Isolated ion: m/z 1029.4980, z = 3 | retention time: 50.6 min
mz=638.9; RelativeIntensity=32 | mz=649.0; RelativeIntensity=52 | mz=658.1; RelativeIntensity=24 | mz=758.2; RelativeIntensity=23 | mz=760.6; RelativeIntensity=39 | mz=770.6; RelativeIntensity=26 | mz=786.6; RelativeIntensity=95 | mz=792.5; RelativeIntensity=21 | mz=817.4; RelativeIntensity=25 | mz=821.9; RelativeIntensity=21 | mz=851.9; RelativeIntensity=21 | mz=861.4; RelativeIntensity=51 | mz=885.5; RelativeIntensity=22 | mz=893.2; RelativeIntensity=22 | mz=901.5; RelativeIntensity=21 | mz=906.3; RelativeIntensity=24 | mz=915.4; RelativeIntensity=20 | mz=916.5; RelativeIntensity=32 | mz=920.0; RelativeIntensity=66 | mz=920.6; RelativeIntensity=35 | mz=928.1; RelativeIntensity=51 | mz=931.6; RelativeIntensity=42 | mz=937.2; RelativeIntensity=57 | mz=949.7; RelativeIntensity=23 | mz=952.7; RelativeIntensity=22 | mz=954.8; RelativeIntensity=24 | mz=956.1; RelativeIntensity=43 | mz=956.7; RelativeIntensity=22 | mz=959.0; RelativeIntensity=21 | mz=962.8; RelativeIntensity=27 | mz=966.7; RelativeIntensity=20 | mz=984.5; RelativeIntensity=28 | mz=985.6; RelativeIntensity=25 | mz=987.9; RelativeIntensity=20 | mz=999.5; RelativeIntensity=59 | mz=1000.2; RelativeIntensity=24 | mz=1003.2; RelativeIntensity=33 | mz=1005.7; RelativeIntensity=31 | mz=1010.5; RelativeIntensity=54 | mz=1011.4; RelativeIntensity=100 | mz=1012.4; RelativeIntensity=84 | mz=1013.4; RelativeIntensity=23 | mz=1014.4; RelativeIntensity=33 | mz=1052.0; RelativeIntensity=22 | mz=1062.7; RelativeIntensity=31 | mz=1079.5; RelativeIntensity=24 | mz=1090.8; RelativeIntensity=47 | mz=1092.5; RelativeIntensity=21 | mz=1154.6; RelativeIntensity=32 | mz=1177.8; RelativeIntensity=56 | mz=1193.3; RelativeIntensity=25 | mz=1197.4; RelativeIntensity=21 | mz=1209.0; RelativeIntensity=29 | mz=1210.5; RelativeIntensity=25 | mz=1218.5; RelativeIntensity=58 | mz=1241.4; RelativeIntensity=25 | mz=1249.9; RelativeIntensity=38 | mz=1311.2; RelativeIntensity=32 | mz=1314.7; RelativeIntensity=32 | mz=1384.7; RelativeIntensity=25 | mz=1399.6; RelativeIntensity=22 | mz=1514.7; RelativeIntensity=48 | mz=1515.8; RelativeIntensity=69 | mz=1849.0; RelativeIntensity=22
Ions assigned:
760.6 → y8
861.4 → y9 +T
962.8 → y10 +T
1090.8 → y12 +GA
1177.8 → y13 +S
1314.7 → y14 +H
658.1 → y14^2+
786.6 → y17^2+ +SGI
1218.5 → y24^2+
1311.2 → y25^2+ +W
1515.8 → b13
1249.9 → b24^2+
1241.4 → b24-H2O^2+
Top candidate: AAVSHWQ(deam)QQSYLDSGIHSGATTTAPSLSGK
Probability correct: 20%
Also possible: AAVSHWQQQ(deam)SYLDSGIHSGATTTAPSLSGK (prob. 20%); AAVSHWQQ(deam)QSYLDSGIHSGATTTAPSLSGK (prob. 20%); AAVSHWQQQSYLDSGIHSGATTTAPSLSGK selected as M+1 (prob. 15%)
Taxon: Homo sapiens
Precursor neutral mass: 3085.472 Da

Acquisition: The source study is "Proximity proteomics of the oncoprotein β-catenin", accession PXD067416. The biological material was derived from Homo sapiens. Experimental condition: strain: HEK293T; material: cells, streptavidin pull-down of biotinylated proteins; genotype: BioID-CTNNB1 fusion, transient; treatment: biotin; dose: 50 µM biotin; time: 18 h biotin labelling; medium: DMEM with 10% fetal bovine serum. Peptides were generated by digestion with trypsin. The instrument in this experiment was LTQ Orbitrap Velos; ions were fragmented by CID. The fragment scans are low resolution (about ±0.5 m/z).